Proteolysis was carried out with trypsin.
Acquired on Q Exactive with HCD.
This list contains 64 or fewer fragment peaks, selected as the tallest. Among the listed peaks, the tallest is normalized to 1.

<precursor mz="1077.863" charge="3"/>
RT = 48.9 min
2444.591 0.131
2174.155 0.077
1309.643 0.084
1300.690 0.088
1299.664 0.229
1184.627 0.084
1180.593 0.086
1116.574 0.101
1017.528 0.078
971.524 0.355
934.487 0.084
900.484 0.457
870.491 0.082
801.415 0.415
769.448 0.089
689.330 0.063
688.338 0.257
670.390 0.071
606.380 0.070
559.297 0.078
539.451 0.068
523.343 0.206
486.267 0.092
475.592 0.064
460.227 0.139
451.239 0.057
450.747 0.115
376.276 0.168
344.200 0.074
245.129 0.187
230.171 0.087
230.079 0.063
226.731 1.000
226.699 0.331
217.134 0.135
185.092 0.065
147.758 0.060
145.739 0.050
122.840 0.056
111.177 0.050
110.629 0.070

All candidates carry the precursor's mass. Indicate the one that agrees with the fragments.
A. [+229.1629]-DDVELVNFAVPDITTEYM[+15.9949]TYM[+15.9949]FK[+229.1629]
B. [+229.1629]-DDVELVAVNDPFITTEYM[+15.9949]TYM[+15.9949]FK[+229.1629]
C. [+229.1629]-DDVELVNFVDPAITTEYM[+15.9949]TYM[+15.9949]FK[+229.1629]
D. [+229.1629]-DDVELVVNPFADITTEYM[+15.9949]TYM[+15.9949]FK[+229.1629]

B, that is, [+229.1629]-DDVELVAVNDPFITTEYM[+15.9949]TYM[+15.9949]FK[+229.1629].

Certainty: 0.99
Ion assignments: internal PF-CO = 217.134, internal ND = 230.079, tag ion = 230.171, internal PF = 245.129, y1 = 376.276, b2 = 460.227, y2 = 523.343, b3 = 559.297, y3-CH4SO = 606.380, y3 = 670.390, b4 = 688.338, b4 iso1 = 689.330, y4-CH4SO = 769.448, b5 = 801.415, y5-CH4SO = 870.491, b6 = 900.484, y5 = 934.487, b7 = 971.524, y6-CH4SO = 1017.528, y7-CH4SO = 1180.593, b9 = 1184.627, b10 = 1299.664, y8-CH4SO = 1309.643